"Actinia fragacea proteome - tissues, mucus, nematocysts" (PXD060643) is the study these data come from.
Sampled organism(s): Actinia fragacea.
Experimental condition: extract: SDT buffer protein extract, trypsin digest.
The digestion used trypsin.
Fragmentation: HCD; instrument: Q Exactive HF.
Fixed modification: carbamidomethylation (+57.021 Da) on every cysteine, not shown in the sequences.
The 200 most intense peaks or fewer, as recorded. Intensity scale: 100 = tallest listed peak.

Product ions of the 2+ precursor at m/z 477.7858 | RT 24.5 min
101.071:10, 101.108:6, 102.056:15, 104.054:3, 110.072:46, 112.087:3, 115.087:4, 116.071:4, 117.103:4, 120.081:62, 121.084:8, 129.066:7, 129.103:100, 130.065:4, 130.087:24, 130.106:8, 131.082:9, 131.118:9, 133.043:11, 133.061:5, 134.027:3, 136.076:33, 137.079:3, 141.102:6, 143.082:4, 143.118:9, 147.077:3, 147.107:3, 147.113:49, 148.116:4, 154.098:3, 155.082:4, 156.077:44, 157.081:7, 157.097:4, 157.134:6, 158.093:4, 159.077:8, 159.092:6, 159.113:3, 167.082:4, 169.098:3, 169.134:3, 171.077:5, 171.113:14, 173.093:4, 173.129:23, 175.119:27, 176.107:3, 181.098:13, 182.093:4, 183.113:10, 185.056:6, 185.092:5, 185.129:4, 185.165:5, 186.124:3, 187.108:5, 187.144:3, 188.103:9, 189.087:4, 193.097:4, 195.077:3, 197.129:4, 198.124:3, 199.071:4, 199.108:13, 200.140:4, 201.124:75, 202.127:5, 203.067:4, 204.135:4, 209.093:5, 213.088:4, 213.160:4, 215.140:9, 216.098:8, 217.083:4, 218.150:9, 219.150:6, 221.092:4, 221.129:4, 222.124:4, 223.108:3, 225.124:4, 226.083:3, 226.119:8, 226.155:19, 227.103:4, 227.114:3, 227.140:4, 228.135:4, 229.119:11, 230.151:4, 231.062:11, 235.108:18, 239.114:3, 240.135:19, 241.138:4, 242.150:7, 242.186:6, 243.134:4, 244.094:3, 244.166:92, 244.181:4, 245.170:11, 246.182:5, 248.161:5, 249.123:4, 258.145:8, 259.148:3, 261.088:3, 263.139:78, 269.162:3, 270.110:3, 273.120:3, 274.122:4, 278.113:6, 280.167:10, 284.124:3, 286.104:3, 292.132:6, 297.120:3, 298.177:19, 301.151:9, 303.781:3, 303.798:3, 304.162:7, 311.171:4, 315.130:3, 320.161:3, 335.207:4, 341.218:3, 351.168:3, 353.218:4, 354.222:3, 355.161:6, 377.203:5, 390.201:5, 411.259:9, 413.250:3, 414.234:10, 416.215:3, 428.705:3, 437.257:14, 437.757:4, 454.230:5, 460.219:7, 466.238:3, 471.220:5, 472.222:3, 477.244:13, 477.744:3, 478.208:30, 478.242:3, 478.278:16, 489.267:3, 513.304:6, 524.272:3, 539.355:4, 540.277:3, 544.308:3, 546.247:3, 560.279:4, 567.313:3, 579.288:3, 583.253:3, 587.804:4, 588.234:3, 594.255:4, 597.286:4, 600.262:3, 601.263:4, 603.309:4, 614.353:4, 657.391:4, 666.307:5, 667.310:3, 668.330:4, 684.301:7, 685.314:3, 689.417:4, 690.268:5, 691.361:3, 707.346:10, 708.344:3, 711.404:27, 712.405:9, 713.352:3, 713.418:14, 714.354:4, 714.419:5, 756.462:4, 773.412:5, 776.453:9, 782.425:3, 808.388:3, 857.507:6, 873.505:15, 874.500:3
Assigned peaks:
ion	m/z
y1-H2O	129.10
y2	244.17
y1	147.11
b7	711.40
y1-NH3	130.09
y2-H2O	226.16
b3	298.18
a2	171.11
b2	199.11
b2-H2O	181.10
y2 isotope	245.17
int. LKGD	414.23
b3-H2O	280.17
b7 isotope	712.41
int. KGD	301.15
b4	411.26
y1-H2O isotope	130.11
imm(K)	101.11
y8	857.51
y7	756.46
y6	657.39
y1 isotope	148.12
y2-NH3	227.14
b5	539.36
y4	416.22
int. GDP	270.11
y5	544.31
Match: PTVLKGDPK
Probability: 99%
PTMs: none; Calculated monoisotopic mass: 953.5546 Da; Mass error: +2.6 ppm; Backbone bonds with an ion: 7 of 8; Peptide ends: one end was not made by the enzyme; Order taken from the database: G6-D7